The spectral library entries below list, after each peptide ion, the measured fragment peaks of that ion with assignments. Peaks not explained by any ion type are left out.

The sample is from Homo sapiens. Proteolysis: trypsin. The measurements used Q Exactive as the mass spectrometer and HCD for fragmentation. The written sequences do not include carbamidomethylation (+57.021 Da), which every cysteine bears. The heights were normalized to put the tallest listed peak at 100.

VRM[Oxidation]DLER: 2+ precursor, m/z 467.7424
112.087 1 immonium R-NH3
158.092 2 y1-NH3+
175.119 11 y1+
239.150 4 b2-NH3+
256.176 1 b2+
417.245 8 y3+
435.742 100 p-CH4SO++
454.240 8 b4-CH4SO+
458.736 1 p-H2O++
518.239 3 b4+
532.271 2 y4+
567.324 2 b5-CH4SO+
615.309 6 y5-CH4SO+
631.323 1 b5+
679.302 1 y5+
696.366 7 b6-CH4SO+
760.365 2 b6+
ID confidence: 99%